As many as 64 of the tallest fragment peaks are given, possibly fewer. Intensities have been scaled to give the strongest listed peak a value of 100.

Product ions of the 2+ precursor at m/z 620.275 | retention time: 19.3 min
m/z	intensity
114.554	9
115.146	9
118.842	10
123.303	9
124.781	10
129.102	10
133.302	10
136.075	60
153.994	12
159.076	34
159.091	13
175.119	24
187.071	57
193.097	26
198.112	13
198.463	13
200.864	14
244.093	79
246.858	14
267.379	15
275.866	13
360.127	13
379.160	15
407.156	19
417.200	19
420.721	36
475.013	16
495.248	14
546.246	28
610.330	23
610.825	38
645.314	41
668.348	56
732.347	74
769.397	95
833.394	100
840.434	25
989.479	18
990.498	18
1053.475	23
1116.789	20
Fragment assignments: 136.08 imm(Y), 159.08 a2, 175.12 y1, 187.07 b2, 244.09 b3, 379.16 a4, 407.16 b4, 417.20 y7++, 546.25 y4, 645.31 y5, 668.35 y6-CH4SO, 732.35 y6, 769.40 y7-CH4SO, 833.39 y7, 989.48 y9-CH4SO, 1053.48 y9
ID: N[Deamidated]AGYTSVM[Oxidation]SHR, probability 0.90; or N[Deamidated]AGYTSVMSH[Oxidation]R, probability 0.05
These differ only in where the modification sits.
Elemental formula: C50H78N16O19S
Share of listed intensity explained: 65%
Backbone bonds with an ion: 7 of 10
Taxon: Flavobacterium johnsoniae
Order not shown by the fragments: N1-A2, M8-H10

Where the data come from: The sample was obtained from Flavobacterium johnsoniae UW101. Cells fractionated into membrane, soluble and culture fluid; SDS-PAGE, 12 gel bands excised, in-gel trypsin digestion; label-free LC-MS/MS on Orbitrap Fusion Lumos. Sample conditions: strain: UW101; extract: SDS-PAGE gel bands, trypsin digest. The peptides come from proteins digested with trypsin. The experiment used Orbitrap Fusion Lumos as its mass spectrometer.